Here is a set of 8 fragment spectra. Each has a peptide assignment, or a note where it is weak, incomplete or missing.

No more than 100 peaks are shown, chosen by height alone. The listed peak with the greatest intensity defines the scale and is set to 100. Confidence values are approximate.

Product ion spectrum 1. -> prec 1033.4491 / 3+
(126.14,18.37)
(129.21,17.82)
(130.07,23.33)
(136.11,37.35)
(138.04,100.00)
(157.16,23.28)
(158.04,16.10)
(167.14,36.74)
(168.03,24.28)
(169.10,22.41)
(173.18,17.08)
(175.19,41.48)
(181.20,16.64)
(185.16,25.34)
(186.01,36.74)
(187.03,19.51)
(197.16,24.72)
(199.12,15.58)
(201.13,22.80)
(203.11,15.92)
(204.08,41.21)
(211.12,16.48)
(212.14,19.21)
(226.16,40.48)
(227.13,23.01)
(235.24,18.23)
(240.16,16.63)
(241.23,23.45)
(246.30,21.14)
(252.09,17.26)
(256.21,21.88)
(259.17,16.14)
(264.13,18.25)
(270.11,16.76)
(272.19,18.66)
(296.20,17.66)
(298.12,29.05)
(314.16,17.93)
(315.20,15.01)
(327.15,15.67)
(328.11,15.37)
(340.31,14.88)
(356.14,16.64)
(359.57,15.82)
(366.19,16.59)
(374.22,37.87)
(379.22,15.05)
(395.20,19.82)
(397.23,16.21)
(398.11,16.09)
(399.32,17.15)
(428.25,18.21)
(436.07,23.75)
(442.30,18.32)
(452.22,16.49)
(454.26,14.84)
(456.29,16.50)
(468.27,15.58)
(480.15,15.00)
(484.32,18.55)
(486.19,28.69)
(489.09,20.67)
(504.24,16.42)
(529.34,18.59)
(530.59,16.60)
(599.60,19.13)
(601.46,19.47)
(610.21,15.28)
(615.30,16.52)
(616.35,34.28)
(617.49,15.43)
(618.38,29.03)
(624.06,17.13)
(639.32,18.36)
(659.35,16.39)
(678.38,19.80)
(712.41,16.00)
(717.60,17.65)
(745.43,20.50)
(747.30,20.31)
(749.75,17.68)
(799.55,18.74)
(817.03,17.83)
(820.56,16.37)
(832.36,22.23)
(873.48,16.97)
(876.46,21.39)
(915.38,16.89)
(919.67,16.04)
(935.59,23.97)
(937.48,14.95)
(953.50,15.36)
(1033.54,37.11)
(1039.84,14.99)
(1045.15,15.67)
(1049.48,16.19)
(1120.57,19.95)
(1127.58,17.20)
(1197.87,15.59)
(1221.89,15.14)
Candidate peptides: unidentified

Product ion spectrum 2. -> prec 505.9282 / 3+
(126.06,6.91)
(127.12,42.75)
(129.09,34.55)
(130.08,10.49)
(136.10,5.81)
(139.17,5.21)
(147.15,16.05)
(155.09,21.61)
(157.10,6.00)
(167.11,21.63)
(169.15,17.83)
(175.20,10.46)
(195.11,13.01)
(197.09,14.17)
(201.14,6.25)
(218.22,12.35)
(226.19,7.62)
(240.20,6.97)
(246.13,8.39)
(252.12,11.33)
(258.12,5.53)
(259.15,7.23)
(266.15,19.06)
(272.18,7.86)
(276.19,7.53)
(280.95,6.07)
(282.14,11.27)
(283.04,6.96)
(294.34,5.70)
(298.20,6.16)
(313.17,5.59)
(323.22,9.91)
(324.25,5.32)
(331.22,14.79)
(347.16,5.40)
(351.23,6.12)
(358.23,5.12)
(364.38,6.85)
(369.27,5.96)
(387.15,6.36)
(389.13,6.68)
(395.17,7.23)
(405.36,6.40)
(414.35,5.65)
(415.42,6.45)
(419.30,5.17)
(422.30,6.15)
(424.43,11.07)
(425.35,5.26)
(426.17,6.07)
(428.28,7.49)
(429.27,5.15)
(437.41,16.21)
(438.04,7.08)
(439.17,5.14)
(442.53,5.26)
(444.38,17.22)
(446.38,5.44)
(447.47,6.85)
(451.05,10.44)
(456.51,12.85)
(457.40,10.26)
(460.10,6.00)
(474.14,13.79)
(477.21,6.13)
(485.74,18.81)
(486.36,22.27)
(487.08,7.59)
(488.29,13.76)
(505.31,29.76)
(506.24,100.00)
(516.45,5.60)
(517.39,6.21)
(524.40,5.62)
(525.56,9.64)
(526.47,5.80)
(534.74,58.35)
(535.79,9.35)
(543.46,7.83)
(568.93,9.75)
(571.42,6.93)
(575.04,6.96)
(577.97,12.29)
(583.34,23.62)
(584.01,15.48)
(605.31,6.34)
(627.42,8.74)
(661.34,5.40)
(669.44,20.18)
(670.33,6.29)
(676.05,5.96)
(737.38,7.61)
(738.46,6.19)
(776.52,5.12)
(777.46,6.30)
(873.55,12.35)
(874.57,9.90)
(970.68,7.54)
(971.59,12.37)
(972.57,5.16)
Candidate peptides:
* GPPVPPPPKHT(ph)PSK | good
Modified residues: phosphorylation on T11; Intensity explained: 25%; Protein: Myc box-dependent-interacting protein 1 (Bin1, O08539); Order not shown by the fragments: G1-P2, K9-T11, P12-S13
Peak annotations: 147.15 y(1) | 331.22 y(3) | 777.46 y(6) | 438.04 y(7)^2+ | 971.59 y(8) | 486.36 y(8)^2+ | 534.74 y(9)^2+ | 583.34 y(10)^2+ | 155.09 b(2) | 252.12 b(3) | 351.23 b(4) | 129.09 y(1)-18 | 414.35 y(4)-98 | 127.12 a(2) | 972.57 y(8) isotope

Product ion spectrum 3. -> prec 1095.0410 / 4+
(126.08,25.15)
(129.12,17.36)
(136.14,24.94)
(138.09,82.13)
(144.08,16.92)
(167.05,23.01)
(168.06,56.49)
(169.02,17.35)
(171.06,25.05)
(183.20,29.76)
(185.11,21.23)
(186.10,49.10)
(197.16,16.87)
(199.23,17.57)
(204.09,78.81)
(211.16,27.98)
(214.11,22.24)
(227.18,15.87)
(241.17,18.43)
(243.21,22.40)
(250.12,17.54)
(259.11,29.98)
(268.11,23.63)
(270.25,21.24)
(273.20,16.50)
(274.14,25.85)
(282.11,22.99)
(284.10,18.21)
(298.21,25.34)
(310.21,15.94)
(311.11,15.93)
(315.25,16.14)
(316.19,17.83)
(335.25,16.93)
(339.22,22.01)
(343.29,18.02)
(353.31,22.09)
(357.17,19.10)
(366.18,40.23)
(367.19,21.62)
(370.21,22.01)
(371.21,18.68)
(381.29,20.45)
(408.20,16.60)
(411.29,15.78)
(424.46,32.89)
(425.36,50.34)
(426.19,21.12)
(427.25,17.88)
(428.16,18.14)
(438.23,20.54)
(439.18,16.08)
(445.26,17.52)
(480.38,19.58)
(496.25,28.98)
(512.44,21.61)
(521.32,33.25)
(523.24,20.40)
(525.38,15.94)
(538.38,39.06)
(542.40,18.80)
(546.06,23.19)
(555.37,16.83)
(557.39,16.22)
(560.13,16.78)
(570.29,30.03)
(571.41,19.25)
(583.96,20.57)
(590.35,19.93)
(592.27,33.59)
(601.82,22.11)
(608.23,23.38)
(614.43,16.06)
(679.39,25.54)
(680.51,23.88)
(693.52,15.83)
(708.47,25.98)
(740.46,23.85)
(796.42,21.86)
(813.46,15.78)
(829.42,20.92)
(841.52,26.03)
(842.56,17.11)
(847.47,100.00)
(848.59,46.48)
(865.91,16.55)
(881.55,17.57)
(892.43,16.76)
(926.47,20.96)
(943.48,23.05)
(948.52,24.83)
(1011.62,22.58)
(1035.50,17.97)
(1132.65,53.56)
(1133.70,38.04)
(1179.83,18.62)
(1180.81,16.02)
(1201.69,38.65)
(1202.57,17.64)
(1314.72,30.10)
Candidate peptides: none found

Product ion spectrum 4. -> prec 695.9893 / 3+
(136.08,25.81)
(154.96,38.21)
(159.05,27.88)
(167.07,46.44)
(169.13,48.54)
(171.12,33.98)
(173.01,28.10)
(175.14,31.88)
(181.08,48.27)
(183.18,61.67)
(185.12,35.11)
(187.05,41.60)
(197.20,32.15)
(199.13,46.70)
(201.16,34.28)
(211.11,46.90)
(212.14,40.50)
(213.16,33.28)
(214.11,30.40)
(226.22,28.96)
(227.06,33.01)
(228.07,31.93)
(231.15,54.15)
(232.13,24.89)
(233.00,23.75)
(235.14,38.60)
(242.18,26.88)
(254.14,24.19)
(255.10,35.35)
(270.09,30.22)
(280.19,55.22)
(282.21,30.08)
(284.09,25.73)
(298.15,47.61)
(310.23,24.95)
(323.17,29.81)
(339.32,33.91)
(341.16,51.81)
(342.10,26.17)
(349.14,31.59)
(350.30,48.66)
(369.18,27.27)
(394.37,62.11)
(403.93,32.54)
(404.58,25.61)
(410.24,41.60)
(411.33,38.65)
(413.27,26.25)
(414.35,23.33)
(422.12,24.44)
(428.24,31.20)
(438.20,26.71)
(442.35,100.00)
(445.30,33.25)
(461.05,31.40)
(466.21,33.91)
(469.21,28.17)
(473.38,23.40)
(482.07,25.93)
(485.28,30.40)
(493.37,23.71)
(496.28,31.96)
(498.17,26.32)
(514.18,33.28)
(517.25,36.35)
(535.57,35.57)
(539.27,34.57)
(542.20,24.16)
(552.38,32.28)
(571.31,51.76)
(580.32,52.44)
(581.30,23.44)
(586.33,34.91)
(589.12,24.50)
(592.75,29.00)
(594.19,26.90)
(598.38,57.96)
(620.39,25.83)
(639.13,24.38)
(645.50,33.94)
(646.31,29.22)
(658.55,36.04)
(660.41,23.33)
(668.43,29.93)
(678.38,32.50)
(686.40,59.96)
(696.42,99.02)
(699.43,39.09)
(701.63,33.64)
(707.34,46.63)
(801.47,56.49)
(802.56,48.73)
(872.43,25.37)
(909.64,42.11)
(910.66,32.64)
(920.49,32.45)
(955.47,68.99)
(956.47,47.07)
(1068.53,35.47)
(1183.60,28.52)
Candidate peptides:
* VNPTVFFDIT(ph)ADDEPLGR | firm
Modified residues: phosphorylation on T10; Intensity explained: 14%; Protein: Peptidyl-prolyl cis-trans isomerase A (Ppia, P17742); Order not shown by the fragments: V1-F6, F7-D8, P15-G17
Peak annotations: 175.14 y(1) | 442.35 y(4) | 571.31 y(5) | 686.40 y(6) | 801.47 y(7) | 872.43 y(8) | 658.55 b(6) | 920.49 b(8) | 517.25 b(9)^2+ | 668.43 y(6)-18 | 1183.60 y(11)-98 | 493.37 b(5)-18

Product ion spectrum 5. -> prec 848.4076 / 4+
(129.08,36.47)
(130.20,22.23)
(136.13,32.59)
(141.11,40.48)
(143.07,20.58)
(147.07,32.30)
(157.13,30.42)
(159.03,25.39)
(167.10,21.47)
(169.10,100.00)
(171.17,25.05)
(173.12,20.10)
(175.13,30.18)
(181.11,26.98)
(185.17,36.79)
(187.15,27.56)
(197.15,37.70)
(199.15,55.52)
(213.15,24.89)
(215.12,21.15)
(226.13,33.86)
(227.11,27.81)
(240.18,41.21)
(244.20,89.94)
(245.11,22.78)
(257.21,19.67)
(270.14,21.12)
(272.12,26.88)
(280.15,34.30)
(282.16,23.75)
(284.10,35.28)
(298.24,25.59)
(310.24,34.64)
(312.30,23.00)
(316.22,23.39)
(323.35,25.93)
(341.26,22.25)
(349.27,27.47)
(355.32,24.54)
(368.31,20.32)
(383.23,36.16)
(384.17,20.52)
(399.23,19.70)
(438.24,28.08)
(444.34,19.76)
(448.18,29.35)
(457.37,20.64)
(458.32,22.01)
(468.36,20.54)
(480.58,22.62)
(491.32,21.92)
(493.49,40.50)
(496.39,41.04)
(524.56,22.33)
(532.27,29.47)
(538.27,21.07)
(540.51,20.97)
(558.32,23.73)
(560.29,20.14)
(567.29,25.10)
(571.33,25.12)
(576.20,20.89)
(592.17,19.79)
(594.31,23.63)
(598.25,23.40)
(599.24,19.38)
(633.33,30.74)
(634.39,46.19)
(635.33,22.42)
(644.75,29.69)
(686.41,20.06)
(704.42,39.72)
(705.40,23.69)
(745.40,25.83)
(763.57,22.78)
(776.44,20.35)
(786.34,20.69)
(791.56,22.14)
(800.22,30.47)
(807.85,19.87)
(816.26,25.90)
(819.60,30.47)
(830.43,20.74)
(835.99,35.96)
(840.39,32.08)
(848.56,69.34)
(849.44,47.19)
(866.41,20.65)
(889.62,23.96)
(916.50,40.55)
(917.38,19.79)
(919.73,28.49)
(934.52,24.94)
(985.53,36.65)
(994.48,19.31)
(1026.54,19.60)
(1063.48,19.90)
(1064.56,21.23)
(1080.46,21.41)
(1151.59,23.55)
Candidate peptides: none found

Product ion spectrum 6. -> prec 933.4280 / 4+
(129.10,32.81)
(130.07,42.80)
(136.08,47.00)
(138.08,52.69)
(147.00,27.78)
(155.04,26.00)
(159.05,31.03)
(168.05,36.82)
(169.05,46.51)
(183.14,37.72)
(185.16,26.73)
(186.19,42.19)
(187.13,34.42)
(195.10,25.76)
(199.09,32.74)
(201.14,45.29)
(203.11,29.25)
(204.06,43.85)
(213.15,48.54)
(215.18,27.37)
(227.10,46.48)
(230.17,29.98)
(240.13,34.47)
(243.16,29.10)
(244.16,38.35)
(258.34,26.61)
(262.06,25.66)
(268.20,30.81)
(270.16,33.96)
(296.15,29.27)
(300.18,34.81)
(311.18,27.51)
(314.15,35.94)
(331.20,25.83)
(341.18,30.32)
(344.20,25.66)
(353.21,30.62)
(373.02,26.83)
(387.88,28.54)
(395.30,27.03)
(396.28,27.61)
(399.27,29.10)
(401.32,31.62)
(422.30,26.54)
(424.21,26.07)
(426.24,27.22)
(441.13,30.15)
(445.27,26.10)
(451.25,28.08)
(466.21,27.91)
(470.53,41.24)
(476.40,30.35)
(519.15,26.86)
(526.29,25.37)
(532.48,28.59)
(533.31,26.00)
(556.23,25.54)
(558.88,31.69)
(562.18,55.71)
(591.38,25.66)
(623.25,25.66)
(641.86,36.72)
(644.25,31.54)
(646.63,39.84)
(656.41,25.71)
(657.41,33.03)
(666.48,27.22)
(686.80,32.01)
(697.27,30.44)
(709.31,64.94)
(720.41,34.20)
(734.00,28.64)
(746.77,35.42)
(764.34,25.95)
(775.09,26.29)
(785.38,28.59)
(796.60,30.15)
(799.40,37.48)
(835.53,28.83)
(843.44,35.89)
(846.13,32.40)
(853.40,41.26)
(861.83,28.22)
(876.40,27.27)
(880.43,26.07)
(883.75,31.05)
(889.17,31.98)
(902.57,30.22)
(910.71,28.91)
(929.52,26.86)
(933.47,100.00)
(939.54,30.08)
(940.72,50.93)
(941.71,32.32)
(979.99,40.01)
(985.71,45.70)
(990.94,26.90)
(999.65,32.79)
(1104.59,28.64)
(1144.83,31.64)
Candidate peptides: no peptide assigned

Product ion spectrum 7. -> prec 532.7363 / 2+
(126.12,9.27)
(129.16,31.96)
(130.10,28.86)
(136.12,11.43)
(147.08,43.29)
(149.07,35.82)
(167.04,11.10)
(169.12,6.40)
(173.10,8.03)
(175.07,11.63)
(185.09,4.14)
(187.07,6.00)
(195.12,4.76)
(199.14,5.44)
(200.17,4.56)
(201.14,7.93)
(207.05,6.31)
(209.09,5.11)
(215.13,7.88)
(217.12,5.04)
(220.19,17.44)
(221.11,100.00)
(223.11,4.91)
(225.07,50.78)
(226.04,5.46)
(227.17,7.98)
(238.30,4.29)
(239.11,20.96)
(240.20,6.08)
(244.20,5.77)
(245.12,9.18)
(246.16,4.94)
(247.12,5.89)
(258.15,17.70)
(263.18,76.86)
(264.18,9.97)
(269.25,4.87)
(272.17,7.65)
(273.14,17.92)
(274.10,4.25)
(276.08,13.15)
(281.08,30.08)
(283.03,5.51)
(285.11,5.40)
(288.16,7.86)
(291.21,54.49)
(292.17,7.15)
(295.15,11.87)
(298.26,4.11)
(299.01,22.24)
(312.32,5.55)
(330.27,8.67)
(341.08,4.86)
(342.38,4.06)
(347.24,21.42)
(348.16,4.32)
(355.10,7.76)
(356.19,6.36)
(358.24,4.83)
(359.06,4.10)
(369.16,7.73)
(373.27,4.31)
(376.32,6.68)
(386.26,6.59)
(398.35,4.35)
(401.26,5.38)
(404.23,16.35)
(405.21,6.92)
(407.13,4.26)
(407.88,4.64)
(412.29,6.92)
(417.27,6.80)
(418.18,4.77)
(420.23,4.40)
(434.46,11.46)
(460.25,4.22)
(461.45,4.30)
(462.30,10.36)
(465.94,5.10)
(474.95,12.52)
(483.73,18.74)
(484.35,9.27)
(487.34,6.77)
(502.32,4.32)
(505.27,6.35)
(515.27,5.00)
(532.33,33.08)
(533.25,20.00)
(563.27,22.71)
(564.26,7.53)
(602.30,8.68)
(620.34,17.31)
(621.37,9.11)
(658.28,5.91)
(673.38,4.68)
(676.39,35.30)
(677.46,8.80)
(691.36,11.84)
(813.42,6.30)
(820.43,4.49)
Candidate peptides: no confident match

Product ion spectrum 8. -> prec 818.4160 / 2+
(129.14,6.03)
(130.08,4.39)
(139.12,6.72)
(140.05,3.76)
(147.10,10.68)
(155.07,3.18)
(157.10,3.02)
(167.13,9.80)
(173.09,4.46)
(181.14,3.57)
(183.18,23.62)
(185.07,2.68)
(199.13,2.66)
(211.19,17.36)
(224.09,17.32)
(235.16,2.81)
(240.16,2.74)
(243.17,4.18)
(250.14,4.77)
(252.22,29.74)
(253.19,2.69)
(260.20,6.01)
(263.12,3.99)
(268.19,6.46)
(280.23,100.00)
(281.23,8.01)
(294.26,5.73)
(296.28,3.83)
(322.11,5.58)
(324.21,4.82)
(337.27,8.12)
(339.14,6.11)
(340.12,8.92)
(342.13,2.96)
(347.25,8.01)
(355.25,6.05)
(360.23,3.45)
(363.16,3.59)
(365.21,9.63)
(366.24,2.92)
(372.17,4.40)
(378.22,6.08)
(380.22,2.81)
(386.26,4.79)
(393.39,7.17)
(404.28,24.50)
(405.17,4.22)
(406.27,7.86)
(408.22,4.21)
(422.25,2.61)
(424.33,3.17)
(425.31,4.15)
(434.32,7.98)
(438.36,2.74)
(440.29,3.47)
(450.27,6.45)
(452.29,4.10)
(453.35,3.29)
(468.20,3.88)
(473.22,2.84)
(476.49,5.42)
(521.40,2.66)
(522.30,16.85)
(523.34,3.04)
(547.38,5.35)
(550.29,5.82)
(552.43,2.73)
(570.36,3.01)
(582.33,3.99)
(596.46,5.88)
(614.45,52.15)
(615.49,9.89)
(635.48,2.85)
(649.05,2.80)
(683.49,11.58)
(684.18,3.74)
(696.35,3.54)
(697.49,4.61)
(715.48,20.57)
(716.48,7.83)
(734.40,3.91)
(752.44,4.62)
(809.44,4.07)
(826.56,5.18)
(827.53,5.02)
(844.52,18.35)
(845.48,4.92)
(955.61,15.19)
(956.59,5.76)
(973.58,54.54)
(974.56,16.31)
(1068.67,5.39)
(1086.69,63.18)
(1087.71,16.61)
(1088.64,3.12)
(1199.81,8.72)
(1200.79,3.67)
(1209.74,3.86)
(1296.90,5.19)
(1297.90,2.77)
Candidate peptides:
* ATS(ph)PLIEETPIGSIK | good
Modified residues: phosphorylation on S3; Intensity explained: 49%; Protein: Ankyrin-2 (Ank2, Q8C8R3); Order not shown by the fragments: A1-T2, P10-I11
Peak annotations: 147.10 y(1) | 260.20 y(2) | 347.25 y(3) | 404.28 y(4) | 614.45 y(6) | 715.48 y(7) | 844.52 y(8) | 973.58 y(9) | 1086.69 y(10) | 1199.81 y(11) | 173.09 b(2) | 340.12 b(3) | 550.29 b(5) | 129.14 y(1)-18 | 243.17 y(2)-17 | 386.26 y(4)-18 | 596.46 y(6)-18 | 697.49 y(7)-18 | 826.56 y(8)-18 | 955.61 y(9)-18 | 1068.67 y(10)-18 | 683.49 y(13)-98^2+ | 155.07 b(2)-18 | 322.11 b(3)-18 | 339.14 b(4)-98 | 452.29 b(5)-98 | 522.30 a(5) | 405.17 y(4) isotope | 615.49 y(6) isotope | 716.48 y(7) isotope | 845.48 y(8) isotope | 974.56 y(9) isotope | 1087.71 y(10) isotope | 1200.79 y(11) isotope

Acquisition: Biological source: Mus musculus. Mass spectrometer used: Orbitrap Fusion Lumos. Fragments were measured at unit resolution, so match them within 0.5 m/z.